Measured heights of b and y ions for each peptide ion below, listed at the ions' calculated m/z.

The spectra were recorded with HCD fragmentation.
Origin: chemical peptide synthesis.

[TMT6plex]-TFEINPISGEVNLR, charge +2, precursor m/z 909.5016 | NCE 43
(175.119 7402) (y1) | (288.203 1300) (y2) | (331.218 5698) (b1) | (402.246 600) (y3) | (478.286 3501) (b2) |
(501.314 2700) (y4) | (606.341 400) (y11(2+)) | (607.329 10000) (b3) | (630.357 300) (y5) | (687.378 900) (y6) |
(720.413 2700) (b4) | (774.410 1300) (y7) | (834.456 5400) (b5) | (887.495 300) (y8) | (931.509 400) (b6) |
(984.547 2800) (y9) | (1044.593 300) (b7) | (1098.590 1300) (y10) | (1211.674 800) (y11) | (1317.689 200) (b10) |
(1340.717 300) (y12) | (1487.785 300) (y13)

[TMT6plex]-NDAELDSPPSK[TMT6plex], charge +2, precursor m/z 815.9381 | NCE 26
(344.213 700) (b1) | (376.276 1200) (y1) | (459.240 2900) (b2) | (530.277 600) (b3) | (560.361 1000) (y3) |
(657.413 5200) (y4) | (659.320 1899) (b4) | (744.445 10000) (y5) | (772.404 2200) (b5) | (859.472 1400) (y6) |
(887.431 9600) (b6) | (972.556 1200) (y7) | (974.463 3501) (b7) | (1071.516 300) (b8) | (1101.599 600) (y8) |
(1172.636 2000) (y9) | (1255.600 300) (b10) | (1287.663 600) (y10)

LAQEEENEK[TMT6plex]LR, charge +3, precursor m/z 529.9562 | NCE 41
(175.119 10000) (y1) | (185.128 2100) (b2) | (288.203 1500) (y2) | (323.234 1600) (y3(2+)) | (387.755 1000) (y4(2+)) |
(444.777 3701) (y5(2+)) | (509.298 3701) (y6(2+)) | (573.819 4700) (y7(2+)) | (638.341 4700) (y8(2+)) | (702.370 3000) (y9(2+)) |
(737.889 3301) (y10(2+))

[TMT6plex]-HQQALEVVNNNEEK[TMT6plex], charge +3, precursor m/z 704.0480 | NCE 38
(248.147 400) (b2(2+)) | (312.177 4900) (b3(2+)) | (347.695 10000) (b4(2+)) | (367.229 1300) (b1) | (376.276 2600) (y1) |
(404.237 2500) (b5(2+)) | (468.759 5801) (b6(2+)) | (495.288 1700) (b2) | (505.318 2600) (y2) | (518.293 800) (b7(2+)) |
(623.346 1300) (b3) | (634.361 1700) (y3) | (694.383 2300) (b4) | (748.404 1000) (y4) | (807.467 1300) (b5) |
(862.447 700) (y5) | (936.510 3201) (b6) | (976.490 1300) (y6) | (1035.578 1100) (b7) | (1075.558 300) (y7) |
(1134.647 300) (b8)

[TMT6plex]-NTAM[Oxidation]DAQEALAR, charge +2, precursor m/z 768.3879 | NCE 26
(175.119 3101) (y1) | (246.156 500) (y2) | (344.213 2100) (b1) | (430.277 3000) (y4) | (445.261 1300) (b2) |
(516.298 900) (b3) | (663.333 700) (b4) | (758.416 10000) (y7) | (778.360 6099) (b5) | (849.397 600) (b6) |
(873.442 1300) (y8) | (1020.478 700) (y9) | (1091.515 1200) (y10) | (1106.499 1600) (b8) | (1177.536 1600) (b9) |
(1192.563 1400) (y11) | (1290.620 500) (b10) | (1361.657 1600) (b11)

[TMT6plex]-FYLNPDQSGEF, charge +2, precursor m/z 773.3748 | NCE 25
(166.086 800) (y1) | (295.129 500) (y2) | (352.150 300) (y3) | (377.239 300) (b1) | (439.182 500) (y4) |
(540.302 500) (b2) | (567.241 200) (y5) | (653.386 2000) (b3) | (767.429 10000) (b4) | (779.321 1899) (y7) |
(979.509 2000) (b6) | (1107.567 2600) (b7) | (1194.599 1100) (b8) | (1251.621 900) (b9)

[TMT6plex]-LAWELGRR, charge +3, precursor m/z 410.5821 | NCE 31
(166.114 100) (y2(2+)) | (175.119 4299) (y1) | (194.624 600) (y3(2+)) | (251.166 10000) (y4(2+)) | (315.688 500) (y5(2+)) |
(331.220 200) (y2) | (343.254 2200) (b1) | (388.242 2000) (y3) | (408.727 700) (y6(2+)) | (414.291 7300) (b2) |
(444.246 2000) (y7(2+)) | (501.326 1500) (y4) | (528.314 1801) (b7(2+)) | (600.371 5898) (b3) | (630.368 600) (y5) |
(729.413 6299) (b4) | (816.448 200) (y6) | (842.497 200) (b5) | (887.485 300) (y7) | (899.519 400) (b6)

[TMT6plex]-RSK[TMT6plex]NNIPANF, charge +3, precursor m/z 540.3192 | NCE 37
(166.086 2700) (y1) | (280.129 1600) (y2) | (448.219 1899) (y4) | (472.806 600) (b4(2+)) | (473.303 300) (b2) |
(529.827 10000) (b5(2+)) | (586.369 6001) (b6(2+)) | (634.896 3000) (b7(2+)) | (670.414 4900) (b8(2+)) | (727.436 4700) (b9(2+)) |
(1058.647 700) (b5)

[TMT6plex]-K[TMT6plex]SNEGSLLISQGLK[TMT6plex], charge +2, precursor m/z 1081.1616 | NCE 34
(376.276 10000) (y1) | (489.360 2100) (y2) | (546.381 6699) (y3) | (587.428 4800) (b1) | (587.845 1200) (b7(2+)) |
(644.387 2600) (b8(2+)) | (674.440 3401) (y4) | (700.929 1500) (b9(2+)) | (744.435 600) (y12(2+)) | (761.472 9302) (y5) |
(788.503 1400) (b3) | (836.985 1500) (b12(2+)) | (874.556 3201) (y6) | (893.527 900) (b13(2+)) | (917.546 3401) (b4) |
(974.567 2000) (b5) | (987.640 1700) (y7) | (1061.599 1700) (b6) | (1100.724 1000) (y8) | (1174.683 2000) (b7) |
(1244.778 1899) (y10) | (1287.767 3501) (b8) | (1373.820 600) (y11) | (1400.851 2400) (b9) | (1487.883 800) (b10) |
(1574.895 1000) (y13) | (1615.942 500) (b11)

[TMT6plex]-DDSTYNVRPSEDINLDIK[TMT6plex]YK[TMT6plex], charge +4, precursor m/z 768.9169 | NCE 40
(345.197 2192) (b1) | (376.276 5889) (y1) | (448.802 959) (y3(2+)) | (460.224 4795) (b2) | (505.344 10000) (y4(2+)) |
(539.339 4521) (y2) | (547.256 1096) (b3) | (562.858 959) (y5(2+)) | (590.793 2054) (b8(2+)) | (619.400 685) (y6(2+)) |
(648.304 3425) (b4) | (676.421 685) (y7(2+)) | (732.963 1506) (y8(2+)) | (747.357 685) (b11(2+)) | (790.477 548) (y9(2+)) |
(804.871 5479) (b12(2+)) | (811.367 2329) (b5) | (845.443 548) (b18(3+)) | (854.998 274) (y10(2+)) | (861.413 685) (b13(2+)) |
(871.814 411) (y18(3+)) | (896.597 1096) (y3) | (918.434 1781) (b14(2+)) | (925.410 3562) (b6) | (947.040 1644) (y12(2+)) |
(1009.681 685) (y4) | (1024.479 2603) (b7) | (1032.490 3972) (b16(2+)) | (1089.032 274) (b17(2+)) | (1124.708 822) (y5) |
(1180.580 685) (b8) | (1351.835 274) (y7)

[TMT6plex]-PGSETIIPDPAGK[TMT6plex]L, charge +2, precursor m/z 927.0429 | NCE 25
(714.471 900) (y5) | (814.451 100) (b6) | (861.496 100) (b13(2+)) | (927.535 10000) (b7) | (1139.615 500) (b9)

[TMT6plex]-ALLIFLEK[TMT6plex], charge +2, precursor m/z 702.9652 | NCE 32
(301.207 5298) (b1) | (376.276 5298) (y1) | (414.291 7402) (b2) | (505.318 3701) (y2) | (527.375 10000) (b3) |
(618.402 4099) (y3) | (640.460 8198) (b4) | (765.471 9600) (y4) | (787.528 3799) (b5) | (878.555 6602) (y5) |
(900.612 2300) (b6) | (991.639 4399) (y6) | (1029.655 2500) (b7) | (1104.723 3401) (y7)

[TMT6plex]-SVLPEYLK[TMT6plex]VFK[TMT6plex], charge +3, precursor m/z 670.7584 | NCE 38
(317.202 2800) (b1) | (376.276 2300) (y1) | (416.271 5000) (b2) | (490.339 1500) (y4(2+)) | (523.344 3501) (y2) |
(529.355 7900) (b3) | (546.881 1801) (y5(2+)) | (622.413 2500) (y3) | (628.413 3101) (y6(2+)) | (694.931 4399) (b8(2+)) |
(741.460 10000) (y8(2+)) | (744.466 2100) (b9(2+)) | (755.450 2000) (b5) | (798.002 3701) (y9(2+)) | (847.536 1700) (y10(2+)) |
(1481.913 700) (y8)

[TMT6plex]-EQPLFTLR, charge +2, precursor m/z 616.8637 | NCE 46
(175.119 5098) (y1) | (288.203 800) (y2) | (359.213 4700) (b1) | (389.251 500) (y3) | (487.271 10000) (b2) |
(536.319 500) (y4) | (584.324 1600) (b3) | (649.403 200) (y5) | (697.408 2500) (b4) | (746.456 1000) (y6) |
(844.477 700) (b5) | (874.515 500) (y7)